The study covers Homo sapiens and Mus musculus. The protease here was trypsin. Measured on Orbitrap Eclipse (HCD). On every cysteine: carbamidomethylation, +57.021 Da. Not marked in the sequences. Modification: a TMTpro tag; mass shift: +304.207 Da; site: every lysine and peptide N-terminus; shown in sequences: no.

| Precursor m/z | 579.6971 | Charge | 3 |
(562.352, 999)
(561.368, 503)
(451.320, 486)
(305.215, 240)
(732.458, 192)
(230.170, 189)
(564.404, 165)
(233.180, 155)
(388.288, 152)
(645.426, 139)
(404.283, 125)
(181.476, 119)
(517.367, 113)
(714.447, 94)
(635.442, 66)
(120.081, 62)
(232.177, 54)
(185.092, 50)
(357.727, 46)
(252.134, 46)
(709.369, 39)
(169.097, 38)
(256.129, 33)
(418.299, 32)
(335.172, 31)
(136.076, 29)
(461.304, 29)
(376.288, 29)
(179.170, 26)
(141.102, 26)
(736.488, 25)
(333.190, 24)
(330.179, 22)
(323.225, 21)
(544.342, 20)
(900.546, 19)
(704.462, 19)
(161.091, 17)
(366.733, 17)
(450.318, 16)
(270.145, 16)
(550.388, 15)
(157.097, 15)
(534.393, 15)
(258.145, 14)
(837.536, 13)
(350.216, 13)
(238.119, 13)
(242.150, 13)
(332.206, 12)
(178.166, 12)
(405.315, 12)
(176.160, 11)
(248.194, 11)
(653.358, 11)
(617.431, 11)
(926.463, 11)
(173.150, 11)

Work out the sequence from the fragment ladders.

Precursor m/z 579.6971 at 3+ works out to 1736.069 Da neutral mass.

y-ion series, C-terminus onward, starting at 19.018 (water plus a proton):
y1 451.320: +432.302 = K(+304.21)
y2 564.404: +113.084 = L/I
y3 635.442: +71.038 = A
y4 736.488: +101.046 = T
y5 837.536: +101.048 = T
The whole peptide (MH+) lies 899.54 above the last y ion, matching an open gap

b ladder, starting at 1.007 for a proton, read from the N-terminus:
b1 404.283: +403.276 = V with the terminal +304.21
b2 517.367: +113.084 = L/I
b3 645.426: +128.059 = Q
b4 732.458: +87.032 = S
b6 900.546: +168.088 = a mass that would fit A + P

From these steps alone: VLQS[168.088 Da]TTALK. I and L are not distinguished.

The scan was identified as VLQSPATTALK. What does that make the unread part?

168.088: PA, 168.090 by calculation
Its calculated mass is 1736.069 Da, and the precursor gives 1736.069.

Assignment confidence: 0.99
Fragment ions: y1 = 451.320, cleaved tag = 305.215, b4 = 732.458, y2 = 564.404, b3 = 645.426, b1 = 404.283, b2 = 517.367, b4-H2O = 714.447, y3 = 635.442, internal PAT-H2O = 252.134, internal SPA = 256.129, a1 = 376.288, y4 = 736.488, b6 = 900.546, a4 = 704.462, internal PAT = 270.145, y5 = 837.536, internal SPA-H2O = 238.119, a3 = 617.431